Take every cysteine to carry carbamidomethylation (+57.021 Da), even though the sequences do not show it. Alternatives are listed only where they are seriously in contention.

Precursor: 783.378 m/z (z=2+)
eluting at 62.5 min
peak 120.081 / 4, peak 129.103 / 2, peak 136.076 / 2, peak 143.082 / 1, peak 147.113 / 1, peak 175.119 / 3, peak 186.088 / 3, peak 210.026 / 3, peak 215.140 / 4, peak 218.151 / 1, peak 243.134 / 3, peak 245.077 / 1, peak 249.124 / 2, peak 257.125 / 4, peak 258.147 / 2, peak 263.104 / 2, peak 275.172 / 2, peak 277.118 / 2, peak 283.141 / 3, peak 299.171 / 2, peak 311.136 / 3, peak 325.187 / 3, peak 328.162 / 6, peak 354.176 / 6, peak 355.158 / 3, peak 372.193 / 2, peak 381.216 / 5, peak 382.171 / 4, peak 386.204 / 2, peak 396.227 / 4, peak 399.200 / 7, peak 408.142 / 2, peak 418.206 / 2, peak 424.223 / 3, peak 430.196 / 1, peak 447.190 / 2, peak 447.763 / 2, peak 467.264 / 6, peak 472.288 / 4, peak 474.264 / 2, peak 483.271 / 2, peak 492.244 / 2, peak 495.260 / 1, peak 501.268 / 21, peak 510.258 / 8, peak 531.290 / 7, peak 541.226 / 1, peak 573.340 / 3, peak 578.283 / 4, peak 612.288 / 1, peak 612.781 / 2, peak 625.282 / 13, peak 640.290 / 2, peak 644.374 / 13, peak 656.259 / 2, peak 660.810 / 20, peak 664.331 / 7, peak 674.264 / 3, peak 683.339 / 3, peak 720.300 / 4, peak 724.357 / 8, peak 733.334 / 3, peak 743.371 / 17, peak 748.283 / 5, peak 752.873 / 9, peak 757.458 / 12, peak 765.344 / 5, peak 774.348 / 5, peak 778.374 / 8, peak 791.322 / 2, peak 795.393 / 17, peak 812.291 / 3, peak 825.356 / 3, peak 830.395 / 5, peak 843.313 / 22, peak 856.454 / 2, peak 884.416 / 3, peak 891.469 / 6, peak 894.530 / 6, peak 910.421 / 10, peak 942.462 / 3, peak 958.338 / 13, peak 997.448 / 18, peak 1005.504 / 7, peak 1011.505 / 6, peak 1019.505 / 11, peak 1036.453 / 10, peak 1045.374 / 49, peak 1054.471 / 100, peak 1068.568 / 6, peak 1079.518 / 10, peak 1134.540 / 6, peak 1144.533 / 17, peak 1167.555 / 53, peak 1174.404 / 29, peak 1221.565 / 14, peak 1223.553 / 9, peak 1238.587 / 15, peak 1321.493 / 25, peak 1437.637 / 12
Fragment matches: 147.113 y1 +K | 218.151 y2 +A | 381.216 y3 +Y | 510.258 y4 +E | 625.282 y5 +D | 724.357 y6 +V | 795.393 y7 +A | 910.421 y8 +D | 997.448 y9 +S | 1054.471 y10 +G | 1167.555 y11 +L | 1238.587 y12 +A | 143.082 b2 +AA | 328.162 b4 +AN | 399.200 b5 +A | 129.103 y1-H2O | 492.244 y4-H2O | 778.374 y7-NH3 | 1036.453 y10-H2O | 1221.565 y12-NH3 | 311.136 b4-NH3 | 382.171 b5-NH3 | 495.260 b6-NH3 | 257.125 internal AAN | 258.147 internal LGS | 299.171 internal NAL | 408.142 internal DEY | 136.076 Imm-Y
Potential peptides: {"AAANALGSDAVDEYAK": 0.99}
Modified residues: none
Formula: C66H104N18O26
Intensity explained: 40%
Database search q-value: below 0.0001
Protein match: S1/P1nuclease (BN1205_091210, B6KFB6)

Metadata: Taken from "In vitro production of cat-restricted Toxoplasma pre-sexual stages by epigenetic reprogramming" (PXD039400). The study covers Homo sapiens and Toxoplasma gondii RH. The sample: strain: RH AP2XII-1 mAID / AP2XI-2 mAID; material: infected human foreskin fibroblast cells; genotype: AP2XII-1 and AP2XI-2 conditional double knockdown (auxin-inducible degron); treatment: indole-3-acetic acid (AP2 depletion); time: 48 h; medium: DMEM with 10% fetal bovine serum. The proteins were cleaved with trypsin. MS/MS acquired on Q Exactive HF.